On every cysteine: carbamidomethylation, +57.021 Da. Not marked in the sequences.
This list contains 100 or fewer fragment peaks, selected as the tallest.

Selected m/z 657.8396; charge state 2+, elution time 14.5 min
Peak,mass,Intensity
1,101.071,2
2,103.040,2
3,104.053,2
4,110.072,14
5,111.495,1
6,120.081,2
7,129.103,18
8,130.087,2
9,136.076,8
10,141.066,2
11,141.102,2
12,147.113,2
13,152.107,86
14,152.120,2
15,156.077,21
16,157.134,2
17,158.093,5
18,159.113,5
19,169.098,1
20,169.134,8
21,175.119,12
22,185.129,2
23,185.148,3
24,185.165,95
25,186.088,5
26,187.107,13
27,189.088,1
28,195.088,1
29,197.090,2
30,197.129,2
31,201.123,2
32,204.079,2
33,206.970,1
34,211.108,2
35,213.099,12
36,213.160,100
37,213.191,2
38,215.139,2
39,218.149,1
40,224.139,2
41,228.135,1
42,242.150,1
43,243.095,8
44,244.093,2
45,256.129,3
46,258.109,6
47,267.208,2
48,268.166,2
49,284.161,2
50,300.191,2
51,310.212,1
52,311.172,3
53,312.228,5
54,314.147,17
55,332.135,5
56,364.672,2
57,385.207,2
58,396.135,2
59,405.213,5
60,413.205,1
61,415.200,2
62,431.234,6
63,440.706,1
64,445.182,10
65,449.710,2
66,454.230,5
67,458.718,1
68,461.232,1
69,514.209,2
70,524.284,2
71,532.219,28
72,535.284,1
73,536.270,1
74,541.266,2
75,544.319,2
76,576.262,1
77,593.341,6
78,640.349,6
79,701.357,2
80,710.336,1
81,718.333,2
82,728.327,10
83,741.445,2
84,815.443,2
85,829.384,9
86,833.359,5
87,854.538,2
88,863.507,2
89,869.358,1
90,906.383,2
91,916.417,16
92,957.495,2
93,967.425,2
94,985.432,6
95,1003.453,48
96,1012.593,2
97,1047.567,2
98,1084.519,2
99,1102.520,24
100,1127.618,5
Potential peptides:
* VLVSSTK[Crotonyl]SMTGH	fairly confident
Mods: crotonylation on K7
Elemental formula: C56H95N15O19S
Precursor mass error: -0.2 ppm
Matched intensity: 61%
Bonds covered: 10 of 11
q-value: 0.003
Source protein: 3-oxoacyl-[acyl-carrier-protein] synthase 2 (fabF, P0AAI7)
Position in protein: 330-341
Precursor neutral mass: 1313.665 Da
Specificity: one end was not made by the enzyme
Residues the ladder does not order: V1-L2
Peaks accounted for: 104.053 [imm(M)]; 110.072 [imm(H)]; 156.077 [y1]; 159.113 [internal-VS-28]; 169.098 [internal-VS-18]; 185.165 [a2]; 187.107 [internal-VS]; 189.088 [internal-ST]; 195.088 [y2-18]; 213.099 [y2]; 213.160 [b2]; 284.161 [internal-K[Crotonyl]S]; 300.191 [internal-LVS]; 312.228 [b3]; 314.147 [y3]; 364.672 [y6^2]; 385.207 [internal-STK[Crotonyl]]; 415.200 [y7^2]; 445.182 [y4]; 449.710 [y8-18^2]; 458.718 [y8^2]; 514.209 [y5-18]; 532.219 [y5]; 710.336 [y6-18]; 728.327 [y6]; 829.384 [y7]; 916.417 [y8]; 985.432 [y9-18]; 1003.453 [y9]; 1084.519 [y10-18]; 1102.520 [y10]

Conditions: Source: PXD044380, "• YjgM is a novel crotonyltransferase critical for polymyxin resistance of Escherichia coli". Sample from Escherichia coli. Sample conditions: material: whole-cell protein; genotype: wild type; extract: crotonyl-lysine peptide enrichment. The peptides come from proteins digested with trypsin. The measurements used Q Exactive as the mass spectrometer and HCD for fragmentation.